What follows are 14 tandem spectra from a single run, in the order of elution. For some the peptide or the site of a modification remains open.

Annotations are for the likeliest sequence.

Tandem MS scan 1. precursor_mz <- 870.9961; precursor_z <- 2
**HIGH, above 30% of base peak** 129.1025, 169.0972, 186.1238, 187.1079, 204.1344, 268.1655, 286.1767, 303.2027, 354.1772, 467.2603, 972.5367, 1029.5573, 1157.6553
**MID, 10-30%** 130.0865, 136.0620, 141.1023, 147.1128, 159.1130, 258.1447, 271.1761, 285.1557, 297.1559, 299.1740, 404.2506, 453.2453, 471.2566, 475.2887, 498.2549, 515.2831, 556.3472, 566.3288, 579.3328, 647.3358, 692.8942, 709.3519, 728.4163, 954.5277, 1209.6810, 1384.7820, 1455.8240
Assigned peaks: nothing assigned
Proposed peptide: unknown

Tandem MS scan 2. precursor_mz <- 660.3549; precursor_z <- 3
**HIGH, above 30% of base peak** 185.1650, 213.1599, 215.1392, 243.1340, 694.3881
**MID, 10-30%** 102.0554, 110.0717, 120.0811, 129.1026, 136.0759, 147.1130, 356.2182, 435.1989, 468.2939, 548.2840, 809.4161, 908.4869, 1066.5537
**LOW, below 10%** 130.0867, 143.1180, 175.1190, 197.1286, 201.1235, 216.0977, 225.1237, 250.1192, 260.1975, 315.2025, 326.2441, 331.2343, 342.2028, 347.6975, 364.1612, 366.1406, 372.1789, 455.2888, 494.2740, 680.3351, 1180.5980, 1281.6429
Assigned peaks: 147.11 = y1+, 260.20 = y2+, 331.23 = y3+, 468.29 = y4+, 694.39 = y6+, 347.70 = y6++, 809.42 = y7+, 908.49 = y8+, 1066.55 = y10+, 1180.60 = y11+, 1281.64 = y12+, 213.16 = b2+, 326.24 = b3+, 455.29 = b4+, 129.10 = y1-H2O+, 130.09 = y1-NH3+, 185.17 = a2+, 201.12 = internal TV, 215.14 = internal IE-CO, 216.10 = internal TN, 225.12 = internal IE-H2O, 243.13 = internal IE, 342.20 = internal VIE, 356.22 = internal IEL, 364.16 = internal PEH, 372.18 = internal ELE, 435.20 = internal PEHA, 548.28 = internal PEHAI, 102.06 = immonium E, 110.07 = immonium H
Proposed peptide: LVIELETNGTVDPEHAIK as its M+1 isotope
Confidence: firm, 99%
Alternatives: -

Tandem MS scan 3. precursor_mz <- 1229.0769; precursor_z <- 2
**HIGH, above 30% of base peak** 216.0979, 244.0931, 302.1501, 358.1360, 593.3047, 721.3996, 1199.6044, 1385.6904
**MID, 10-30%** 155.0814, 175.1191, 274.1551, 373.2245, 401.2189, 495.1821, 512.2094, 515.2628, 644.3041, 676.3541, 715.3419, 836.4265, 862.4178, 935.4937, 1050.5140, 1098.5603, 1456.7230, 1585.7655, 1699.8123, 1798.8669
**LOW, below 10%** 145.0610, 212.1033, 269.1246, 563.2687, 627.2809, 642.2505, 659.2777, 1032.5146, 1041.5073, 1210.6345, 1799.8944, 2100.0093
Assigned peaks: 175.12 = y1+, 593.30 = y5+, 721.40 = y6+, 836.43 = y7+, 935.49 = y8+, 1098.56 = y9+, 1199.60 = y10+, 1385.69 = y11+, 1456.72 = y12+, 1585.77 = y13+, 1699.81 = y14+, 1798.87 = y15+, 2100.01 = y18+, 1050.51 = y18++, 244.09 = b2+, 358.14 = b3+, 512.21 = b5+, 659.28 = b6+, 1041.51 = y18-H2O++, 495.18 = b5-NH3+, 642.25 = b6-NH3+, 145.06 = a1+, 216.10 = a2+, 155.08 = internal PG, 212.10 = internal NP, 269.12 = internal NPG, 302.15 = internal PGF, 401.22 = internal PGFV, 515.26 = internal PGFVN, 644.30 = internal PGFVNE
Proposed peptide: [Carbamidomethyl]-DANPGFVNEAWTYVDKPGTYR
Confidence: fair, 70%
Alternatives: -

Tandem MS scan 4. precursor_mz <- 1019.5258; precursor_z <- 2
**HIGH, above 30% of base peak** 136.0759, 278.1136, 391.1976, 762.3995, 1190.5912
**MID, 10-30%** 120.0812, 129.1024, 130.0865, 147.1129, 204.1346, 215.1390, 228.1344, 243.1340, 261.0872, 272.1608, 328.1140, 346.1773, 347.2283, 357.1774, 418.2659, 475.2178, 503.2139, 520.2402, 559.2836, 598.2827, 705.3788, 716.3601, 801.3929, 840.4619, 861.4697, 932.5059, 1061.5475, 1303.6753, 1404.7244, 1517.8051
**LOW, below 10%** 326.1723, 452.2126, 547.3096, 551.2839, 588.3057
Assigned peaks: 147.11 = y1+, 347.23 = y3+, 418.27 = y4+, 547.31 = y5+, 705.38 = y7+, 762.40 = y8+, 861.47 = y9+, 932.51 = y10+, 1061.55 = y11+, 1190.59 = y12+, 1303.68 = y13+, 1404.72 = y14+, 1517.81 = y15+, 278.11 = b2+, 391.20 = b3+, 520.24 = b4+, 129.10 = y1-H2O+, 130.09 = y1-NH3+, 261.09 = b2-NH3+, 503.21 = b4-NH3+, 716.36 = b6-H2O+, 215.14 = internal LT, 228.13 = internal NL, 243.13 = internal LE, 272.16 = internal ATV, 357.18 = internal NLE, 136.08 = immonium Y
Proposed peptide: YNLELTLEEAVGGTEATVK as its M+1 isotope
Confidence: firm, 99%
Alternatives: -

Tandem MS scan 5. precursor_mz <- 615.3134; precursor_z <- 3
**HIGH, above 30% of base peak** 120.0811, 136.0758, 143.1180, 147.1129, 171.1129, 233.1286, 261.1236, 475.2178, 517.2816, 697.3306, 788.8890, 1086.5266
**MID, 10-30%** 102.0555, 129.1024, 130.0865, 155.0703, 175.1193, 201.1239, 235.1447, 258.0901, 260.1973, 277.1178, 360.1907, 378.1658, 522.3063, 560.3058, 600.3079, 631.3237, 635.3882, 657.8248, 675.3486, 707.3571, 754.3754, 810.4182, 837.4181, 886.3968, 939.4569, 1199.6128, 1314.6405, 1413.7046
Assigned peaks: 147.11 = y1+, 260.20 = y2+, 517.28 = y4+, 675.35 = y6+, 939.46 = y8+, 1086.53 = y9+, 1199.61 = y10+, 600.31 = y10++, 1314.64 = y11+, 657.82 = y11++, 1413.70 = y12+, 707.36 = y12++, 788.89 = y13++, 837.42 = y14++, 171.11 = b2+, 129.10 = y1-H2O+, 130.09 = y1-NH3+, 143.12 = a2+, 233.13 = internal PY-CO, 258.09 = internal PC[Carbamidomethyl], 261.12 = internal PY, 360.19 = internal PYV, 378.17 = internal YVD, 475.22 = internal PYVD, 120.08 = immonium F, 136.08 = immonium Y
Proposed peptide: VAPYVDIFEIGTPC[Carbamidomethyl]IK and a sodium ion in place of a proton (+21.982 Da), position not fixed by the fragments
Confidence: good, 90%
Alternatives: -

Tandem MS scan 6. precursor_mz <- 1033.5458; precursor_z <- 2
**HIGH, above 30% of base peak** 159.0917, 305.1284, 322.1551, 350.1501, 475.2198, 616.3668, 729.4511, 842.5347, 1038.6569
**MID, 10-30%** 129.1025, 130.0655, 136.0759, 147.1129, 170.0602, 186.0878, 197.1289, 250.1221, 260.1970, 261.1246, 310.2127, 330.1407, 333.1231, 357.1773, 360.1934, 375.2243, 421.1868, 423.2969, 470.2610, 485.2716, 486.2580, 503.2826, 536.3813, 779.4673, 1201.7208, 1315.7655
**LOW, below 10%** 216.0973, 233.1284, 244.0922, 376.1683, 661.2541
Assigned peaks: 147.11 = y1+, 260.20 = y2+, 375.22 = y3+, 503.28 = y4+, 616.37 = y5+, 729.45 = y6+, 842.53 = y7+, 1038.66 = y9+, 1201.72 = y10+, 1315.77 = y11+, 350.15 = b2+, 421.19 = b3+, 129.10 = y1-H2O+, 485.27 = y4-H2O+, 486.26 = y4-NH3+, 322.16 = a2+, 186.09 = internal AN, 197.13 = internal PV, 216.10 = internal SQ, 233.13 = internal YP-CO, 244.09 = internal QD, 261.12 = internal YP, 310.21 = internal PVL, 330.14 = internal NSQ, 357.18 = internal LQD, 360.19 = internal YPV, 423.30 = internal PVLL, 470.26 = internal LLQD, 536.38 = internal PVLLL, 136.08 = immonium Y, 159.09 = immonium W
Proposed peptide: WYANSQNYPVLLLQDLK as its M+1 isotope
Confidence: firm, 98%
Alternatives: -

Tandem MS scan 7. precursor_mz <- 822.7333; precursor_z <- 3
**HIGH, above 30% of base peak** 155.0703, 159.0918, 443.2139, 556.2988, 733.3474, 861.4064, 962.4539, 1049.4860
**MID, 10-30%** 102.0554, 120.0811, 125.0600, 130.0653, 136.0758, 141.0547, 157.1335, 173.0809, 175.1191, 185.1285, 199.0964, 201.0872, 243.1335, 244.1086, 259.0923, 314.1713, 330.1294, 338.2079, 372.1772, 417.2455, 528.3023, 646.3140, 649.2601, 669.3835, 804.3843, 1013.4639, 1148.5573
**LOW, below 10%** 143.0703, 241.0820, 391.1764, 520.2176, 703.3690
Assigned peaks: 175.12 = y1+, 417.25 = y3+, 646.31 = y5+, 733.35 = y6+, 804.38 = y7+, 861.41 = y8+, 962.45 = y9+, 1049.49 = y10+, 1148.56 = y11+, 185.13 = b2+, 314.17 = b3+, 443.21 = b4+, 556.30 = b5+, 669.38 = b6+, 157.13 = a2+, 528.30 = a5+, 201.09 = internal AE, 241.08 = internal EE-H2O, 243.13 = internal EL, 244.11 = internal GW, 259.09 = internal EE, 330.13 = internal AEE, 372.18 = internal EEL, 391.18 = internal FGW, 520.22 = internal FGWE, 102.06 = immonium E, 120.08 = immonium F, 159.09 = immonium W
Proposed peptide: IAEELIFGWEEVSTGASNDIER as its M+1 isotope
Confidence: firm, 99%
Alternatives: -

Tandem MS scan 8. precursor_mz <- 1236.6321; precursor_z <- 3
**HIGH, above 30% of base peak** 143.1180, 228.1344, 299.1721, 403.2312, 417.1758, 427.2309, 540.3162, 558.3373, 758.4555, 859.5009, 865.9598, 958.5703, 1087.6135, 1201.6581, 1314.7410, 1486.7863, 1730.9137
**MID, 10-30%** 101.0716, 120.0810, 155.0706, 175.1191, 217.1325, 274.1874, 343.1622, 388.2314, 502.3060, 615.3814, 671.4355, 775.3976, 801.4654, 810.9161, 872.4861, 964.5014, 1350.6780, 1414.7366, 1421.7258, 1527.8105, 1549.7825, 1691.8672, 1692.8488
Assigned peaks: 175.12 = y1+, 274.19 = y2+, 388.23 = y3+, 558.34 = y5+, 758.46 = y7+, 859.50 = y8+, 958.57 = y9+, 1087.61 = y10+, 1201.66 = y11+, 1314.74 = y12+, 1486.79 = y14+, 1730.91 = y16+, 865.96 = y16++, 228.13 = b2+, 299.17 = b3+, 427.23 = b4+, 540.32 = b5+, 964.50 = b9+, 1350.68 = b13+, 1421.73 = b14+, 1549.78 = b15+, 775.40 = b15++, 810.92 = b16++, 1691.87 = b17+, 143.12 = a1+, 343.16 = internal DLN, 417.18 = internal PFGD, 101.07 = immonium Q, 120.08 = immonium F
Proposed peptide: [Carbamidomethyl]-LGAQIMGVHTGLDAQAAGQTPFGDLNEVTSLGLNVR
Confidence: fair, 70%
Alternatives: -

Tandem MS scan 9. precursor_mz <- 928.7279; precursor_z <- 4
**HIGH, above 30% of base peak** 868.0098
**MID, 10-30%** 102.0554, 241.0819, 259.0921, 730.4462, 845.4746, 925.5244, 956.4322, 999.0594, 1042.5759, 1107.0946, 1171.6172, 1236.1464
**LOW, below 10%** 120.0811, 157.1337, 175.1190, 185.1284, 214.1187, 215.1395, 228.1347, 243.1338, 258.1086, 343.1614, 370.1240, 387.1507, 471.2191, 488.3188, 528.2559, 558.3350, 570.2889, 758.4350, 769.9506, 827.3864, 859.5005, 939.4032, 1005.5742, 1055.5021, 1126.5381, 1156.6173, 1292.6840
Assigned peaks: 175.12 = y1+, 488.32 = y4+, 730.45 = y6+, 845.47 = y7+, 1156.62 = y10+, 769.95 = y13++, 868.01 = y15++, 925.52 = y16++, 999.06 = y17++, 1042.58 = y18++, 1107.09 = y19++, 1171.62 = y20++, 1236.15 = y21++, 1292.68 = y22++, 214.12 = b2+, 343.16 = b3+, 471.22 = b4+, 570.29 = b5+, 827.39 = b7+, 956.43 = b8+, 1055.50 = b9+, 1126.54 = b10+, 859.50 = y15-NH3++, 939.40 = b8-NH3+, 157.13 = internal AI-CO, 185.13 = internal AI, 215.14 = internal LT, 228.13 = internal QV, 241.08 = internal EE-H2O, 243.13 = internal IE, 258.11 = internal EQ, 259.09 = internal EE, 387.15 = internal QEE, 102.06 = immonium E, 120.08 = immonium F
Proposed peptide: VNEQVQEEVAIEEESFDPVLLRPVDDLELTVR as its M+2 isotope
Confidence: firm, 99%
Alternatives: -

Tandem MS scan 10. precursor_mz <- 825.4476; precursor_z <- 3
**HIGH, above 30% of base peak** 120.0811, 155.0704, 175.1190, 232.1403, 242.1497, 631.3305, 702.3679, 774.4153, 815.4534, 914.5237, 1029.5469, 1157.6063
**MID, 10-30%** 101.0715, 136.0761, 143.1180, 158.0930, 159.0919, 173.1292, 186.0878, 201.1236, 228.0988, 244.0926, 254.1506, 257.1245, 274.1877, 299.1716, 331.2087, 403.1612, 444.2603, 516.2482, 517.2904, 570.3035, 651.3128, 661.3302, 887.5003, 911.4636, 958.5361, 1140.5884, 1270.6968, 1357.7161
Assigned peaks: 175.12 = y1+, 232.14 = y2+, 331.21 = y3+, 517.29 = y4+, 631.33 = y5+, 702.37 = y6+, 815.45 = y7+, 914.52 = y8+, 1029.55 = y9+, 1157.61 = y10+, 1270.70 = y11+, 1357.72 = y12+, 242.15 = b2+, 661.33 = b5+, 774.42 = b6+, 887.50 = b7+, 958.54 = b8+, 158.09 = y1-NH3+, 1140.59 = y10-NH3+, 570.30 = y10-H2O++, 173.13 = internal SL-CO, 186.09 = internal AN, 201.12 = internal SL, 244.09 = internal QD, 257.12 = internal QQ, 299.17 = internal IAN, 101.07 = immonium Q, 136.08 = immonium Y, 159.09 = immonium W
Proposed peptide: LQQQYLLASASLQDVIANWVGR as its M+1 isotope
Confidence: firm, 99%
Alternatives: -

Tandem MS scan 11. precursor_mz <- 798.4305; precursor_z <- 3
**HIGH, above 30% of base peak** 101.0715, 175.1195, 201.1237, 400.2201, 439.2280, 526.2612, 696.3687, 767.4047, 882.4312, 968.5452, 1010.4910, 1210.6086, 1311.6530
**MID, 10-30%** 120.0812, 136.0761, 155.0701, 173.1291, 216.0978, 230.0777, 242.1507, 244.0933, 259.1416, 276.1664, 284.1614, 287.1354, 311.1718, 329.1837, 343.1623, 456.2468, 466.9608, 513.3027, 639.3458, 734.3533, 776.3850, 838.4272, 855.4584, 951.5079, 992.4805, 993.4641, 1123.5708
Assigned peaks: 175.12 = y1+, 276.17 = y2+, 439.23 = y3+, 526.26 = y4+, 639.35 = y5+, 696.37 = y6+, 767.40 = y7+, 882.43 = y8+, 1010.49 = y9+, 1123.57 = y10+, 1210.61 = y11+, 1311.65 = y12+, 201.12 = b2+, 329.18 = b3+, 400.22 = b4+, 513.30 = b5+, 855.46 = b8+, 968.55 = b9+, 259.14 = y2-NH3+, 992.48 = y9-H2O+, 993.46 = y9-NH3+, 311.17 = b3-H2O+, 838.43 = b8-NH3+, 951.51 = b9-NH3+, 173.13 = a2+, 216.10 = internal SQ, 230.08 = internal DN, 242.15 = internal LQ, 244.09 = internal QD, 287.14 = internal SQA, 343.16 = internal LDN, 456.25 = internal LLDN, 101.07 = immonium Q, 136.08 = immonium Y
Proposed peptide: LSQALLDNLLTSLQDAGLSYTR as its M+1 isotope
Confidence: firm, 99%
Alternatives: -

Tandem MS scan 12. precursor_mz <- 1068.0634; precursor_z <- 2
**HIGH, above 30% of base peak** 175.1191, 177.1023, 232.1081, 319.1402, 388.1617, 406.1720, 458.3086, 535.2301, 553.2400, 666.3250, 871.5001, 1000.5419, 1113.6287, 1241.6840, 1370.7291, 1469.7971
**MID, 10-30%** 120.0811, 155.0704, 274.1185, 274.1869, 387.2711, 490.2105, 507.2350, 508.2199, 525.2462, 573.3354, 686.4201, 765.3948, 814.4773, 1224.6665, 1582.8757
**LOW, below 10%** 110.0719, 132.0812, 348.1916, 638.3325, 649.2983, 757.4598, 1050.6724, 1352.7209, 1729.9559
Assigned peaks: 175.12 = y1+, 274.19 = y2+, 387.27 = y3+, 458.31 = y4+, 573.34 = y5+, 686.42 = y6+, 757.46 = y7+, 814.48 = y8+, 871.50 = y9+, 1000.54 = y10+, 1113.63 = y11+, 1241.68 = y12+, 1370.73 = y13+, 1469.80 = y14+, 1582.88 = y15+, 1729.96 = y16+, 319.14 = b2+, 406.17 = b3+, 553.24 = b4+, 666.33 = b5+, 765.39 = b6+, 1224.67 = y12-NH3+, 1352.72 = y13-H2O+, 388.16 = b3-H2O+, 535.23 = b4-H2O+, 649.30 = b5-NH3+, 177.10 = a1+, 525.25 = a4+, 638.33 = a5+, 348.19 = internal SFI, 120.08 = immonium F
Proposed peptide: [Carbamidomethyl]-FNSFIVEQLEGGAIDALVR
Confidence: fair, 75%
Alternatives: -

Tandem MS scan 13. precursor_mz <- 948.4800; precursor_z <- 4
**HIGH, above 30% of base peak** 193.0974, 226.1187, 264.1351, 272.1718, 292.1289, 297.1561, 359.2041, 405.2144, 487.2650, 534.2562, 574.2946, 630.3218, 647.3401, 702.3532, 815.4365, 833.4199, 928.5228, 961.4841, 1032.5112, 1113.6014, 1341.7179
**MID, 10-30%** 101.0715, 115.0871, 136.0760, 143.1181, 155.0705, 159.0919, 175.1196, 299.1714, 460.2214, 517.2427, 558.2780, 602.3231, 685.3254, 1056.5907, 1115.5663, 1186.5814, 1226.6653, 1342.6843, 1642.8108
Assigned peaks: 175.12 = y1+, 272.17 = y2+, 359.20 = y3+, 487.27 = y5+, 574.29 = y6+, 702.35 = y7+, 815.44 = y8+, 928.52 = y9+, 1056.59 = y10+, 1113.60 = y11+, 1341.72 = y13+, 292.13 = b2+, 405.21 = b3+, 534.26 = b4+, 647.34 = b5+, 833.42 = b6+, 961.48 = b7+, 1032.51 = b8+, 685.33 = y7-NH3+, 1186.58 = b10-H2O+, 193.10 = a1+, 264.14 = a2+, 226.12 = internal PQ, 297.16 = internal PQA, 299.17 = internal IGQ, 460.22 = internal PQAY, 517.24 = internal PQAYG, 630.32 = internal PQAYGI, 101.07 = immonium Q, 136.08 = immonium Y, 159.09 = immonium W
Proposed peptide: [Carbamidomethyl]-YALELWQATAEPQAYGISVSDVDIGQLLQSGASPR
Confidence: fair, 70%
Alternatives: -

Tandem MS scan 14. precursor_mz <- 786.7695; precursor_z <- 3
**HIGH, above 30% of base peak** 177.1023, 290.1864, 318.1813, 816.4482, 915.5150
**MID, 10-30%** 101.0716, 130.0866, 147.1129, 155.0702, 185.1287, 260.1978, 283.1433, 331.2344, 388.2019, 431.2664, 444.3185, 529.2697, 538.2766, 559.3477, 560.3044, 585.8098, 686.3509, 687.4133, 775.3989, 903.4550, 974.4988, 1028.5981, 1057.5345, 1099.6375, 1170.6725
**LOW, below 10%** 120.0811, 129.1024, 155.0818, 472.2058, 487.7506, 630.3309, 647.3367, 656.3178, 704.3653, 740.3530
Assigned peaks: 147.11 = y1+, 260.20 = y2+, 331.23 = y3+, 444.32 = y4+, 559.35 = y5+, 816.45 = y7+, 915.52 = y8+, 1028.60 = y9+, 1099.64 = y10+, 1170.67 = y11+, 318.18 = b2+, 431.27 = b3+, 560.30 = b4+, 647.34 = b5+, 704.37 = b6+, 775.40 = b7+, 903.46 = b8+, 974.50 = b9+, 129.10 = y1-H2O+, 130.09 = y1-NH3+, 686.35 = b6-H2O+, 1057.53 = b10-H2O+, 177.10 = a1+, 290.19 = a2+, 185.13 = internal LA, 472.21 = internal VEQD, 101.07 = immonium Q, 120.08 = immonium F
Proposed peptide: [Carbamidomethyl]-FLLESGAQATLAALVEQDLALK
Confidence: fair, 65%
Alternatives: -

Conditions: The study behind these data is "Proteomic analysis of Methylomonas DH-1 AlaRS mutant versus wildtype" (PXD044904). Organism(s): Methylomonas sp. Recorded for this sample: strain: DH-1; material: cells; medium: nitrate mineral salts medium with 20% methane. Proteolytic enzyme: trypsin. Spectra were acquired by HCD fragmentation; the instrument was Q Exactive Plus.